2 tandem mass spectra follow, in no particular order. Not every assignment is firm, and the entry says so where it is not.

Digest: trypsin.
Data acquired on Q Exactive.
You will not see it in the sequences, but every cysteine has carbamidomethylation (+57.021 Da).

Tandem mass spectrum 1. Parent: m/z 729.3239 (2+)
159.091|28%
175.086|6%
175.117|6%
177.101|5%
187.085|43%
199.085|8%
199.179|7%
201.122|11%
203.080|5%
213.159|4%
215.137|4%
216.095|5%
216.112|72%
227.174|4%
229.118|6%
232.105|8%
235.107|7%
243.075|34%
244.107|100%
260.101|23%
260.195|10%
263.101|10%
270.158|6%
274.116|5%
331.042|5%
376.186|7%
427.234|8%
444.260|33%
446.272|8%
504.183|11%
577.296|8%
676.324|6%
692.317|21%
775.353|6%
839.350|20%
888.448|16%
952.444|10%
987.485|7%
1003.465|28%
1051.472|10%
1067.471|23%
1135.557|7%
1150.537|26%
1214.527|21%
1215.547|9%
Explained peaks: 159.091 [imm W], 201.122 [DL-CO internal], 216.112 [a2], 229.118 [DL internal], 235.107 [FD-CO internal], 244.107 [b2], 260.195 [y2], 263.101 [FD internal], 376.186 [FDL internal], 444.260 [y3-H2O], 577.296 [y4], 692.317 [y5], 775.353 [y6-CH4SO], 839.350 [y6], 952.444 [y7], 1003.465 [y8-CH4SO], 1067.471 [y8], 1150.537 [y9-CH4SO], 1214.527 [y9]
Possible sequences: {"GWFDLM(ox)DDW(ox)LK": "tentative"}

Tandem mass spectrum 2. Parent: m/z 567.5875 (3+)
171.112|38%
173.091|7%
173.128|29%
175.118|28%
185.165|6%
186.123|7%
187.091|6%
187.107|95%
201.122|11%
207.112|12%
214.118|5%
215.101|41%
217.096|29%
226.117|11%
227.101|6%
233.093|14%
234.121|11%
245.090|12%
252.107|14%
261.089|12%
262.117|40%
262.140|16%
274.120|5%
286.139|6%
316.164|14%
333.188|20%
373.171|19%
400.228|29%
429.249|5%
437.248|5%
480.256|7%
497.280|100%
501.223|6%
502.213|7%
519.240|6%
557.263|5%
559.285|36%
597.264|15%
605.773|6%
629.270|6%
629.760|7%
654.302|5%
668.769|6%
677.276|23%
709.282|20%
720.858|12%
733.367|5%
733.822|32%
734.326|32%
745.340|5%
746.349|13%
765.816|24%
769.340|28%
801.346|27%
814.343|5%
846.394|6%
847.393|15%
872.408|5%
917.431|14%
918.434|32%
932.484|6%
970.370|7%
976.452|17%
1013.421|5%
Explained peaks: 171.112 [b2], 175.118 [y1], 226.117 [PGA internal], 400.228 [y4], 480.256 [y5-NH3], 497.280 [y5], 597.264 [y11-CH4SO 2+], 629.270 [y11 2+], 677.276 [y12-CH4SO 2+], 709.282 [y12 2+], 733.822 [y13-CH4SO 2+], 734.326 [y13-CH4SO 2+ 13C], 765.816 [y13 2+], 769.340 [y14-CH4SO 2+], 801.346 [y14 2+]
Possible sequences: {"VALCYGQM(ox)NEPPGAR + a sodium ion in place of a proton (+21.982 Da) (site open)": "fairly confident"}